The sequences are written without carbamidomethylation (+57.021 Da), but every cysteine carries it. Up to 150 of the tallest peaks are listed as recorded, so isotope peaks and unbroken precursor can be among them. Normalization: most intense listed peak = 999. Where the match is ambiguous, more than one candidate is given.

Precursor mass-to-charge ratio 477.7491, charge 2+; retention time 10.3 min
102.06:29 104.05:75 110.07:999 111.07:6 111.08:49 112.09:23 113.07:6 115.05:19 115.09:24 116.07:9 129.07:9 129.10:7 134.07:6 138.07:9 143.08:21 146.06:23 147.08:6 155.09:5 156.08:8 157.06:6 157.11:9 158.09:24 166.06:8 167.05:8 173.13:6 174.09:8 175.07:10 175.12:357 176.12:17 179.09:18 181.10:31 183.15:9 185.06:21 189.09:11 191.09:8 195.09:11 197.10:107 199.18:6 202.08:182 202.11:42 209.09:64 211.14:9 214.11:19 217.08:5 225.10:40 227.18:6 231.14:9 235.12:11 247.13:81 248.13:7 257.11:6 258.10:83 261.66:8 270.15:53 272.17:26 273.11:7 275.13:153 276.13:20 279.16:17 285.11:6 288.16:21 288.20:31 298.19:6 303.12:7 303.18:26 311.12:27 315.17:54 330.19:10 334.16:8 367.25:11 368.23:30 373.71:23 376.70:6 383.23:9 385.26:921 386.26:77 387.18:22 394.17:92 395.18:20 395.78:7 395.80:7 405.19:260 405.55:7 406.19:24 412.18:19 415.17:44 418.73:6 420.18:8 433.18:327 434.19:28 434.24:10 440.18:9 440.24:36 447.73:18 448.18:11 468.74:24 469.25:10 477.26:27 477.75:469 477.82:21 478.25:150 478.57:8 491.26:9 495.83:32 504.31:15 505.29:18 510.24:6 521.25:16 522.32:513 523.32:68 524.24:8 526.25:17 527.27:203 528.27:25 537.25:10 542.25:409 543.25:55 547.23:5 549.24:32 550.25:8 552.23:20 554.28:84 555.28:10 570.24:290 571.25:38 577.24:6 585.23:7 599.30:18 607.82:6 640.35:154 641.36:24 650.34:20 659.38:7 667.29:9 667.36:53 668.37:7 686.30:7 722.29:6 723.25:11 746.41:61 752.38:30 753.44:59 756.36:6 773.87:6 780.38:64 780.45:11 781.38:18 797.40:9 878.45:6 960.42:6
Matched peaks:
- imm H, 110.07
- imm H M+1, 111.08
- imm R-NH3, 112.09
- y1-H2O, 157.11
- y1-NH3, 158.09
- y1, 175.12
- y1 M+1, 176.12
- a2, 181.10
- PL-CO internal, 183.15
- SH-CO internal, 197.10
- b2, 209.09
- PL internal, 211.14
- SH internal, 225.10
- HP internal, 235.12
- HH-CO internal, 247.13
- HH-CO internal M+1, 248.13
- y4²⁺, 261.66
- HH internal, 275.13
- HH internal M+1, 276.13
- y2, 288.20
- y5²⁺, 330.19
- y3-H2O, 367.25
- y3-NH3, 368.23
- y6²⁺, 373.71
- y3, 385.26
- y3 M+1, 386.26
- a4, 405.19
- a4 M+1, 406.19
- b4-H2O, 415.17
- b4, 433.18
- b4 M+1, 434.19
- prec-H2O²⁺, 468.74
- prec-H2O²⁺ M+1, 469.25
- prec²⁺, 477.75
- prec²⁺ M+1, 478.25
- y4-H2O, 504.31
- y4-NH3, 505.29
- y4, 522.32
- y4 M+1, 523.32
- a5, 542.25
- a5 M+1, 543.25
- b5-H2O, 552.23
- b5, 570.24
- b5 M+1, 571.25
- y5, 659.38
- b6, 667.29
- y6, 746.41
- a7, 752.38
- b7, 780.38
- b7 M+1, 781.38
First choice: (pyro)-QPSHHPLR 99%
Elemental formula: C42H63N15O11; Monoisotopic mass: 953.4831 Da; Error: +0.5 ppm; Matched intensity: 73%; Backbone bonds with an ion: 6 of 7; Observed mass: 953.484 Da; Residues the ladder does not order: Q1-P2

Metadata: The biological source of the sample is Homo sapiens. Conditions of this sample: strain: U2OS; material: cells; method: Q Exactive HF; fraction: F2. Proteolysis was carried out with trypsin. MS2 fragmentation method: HCD.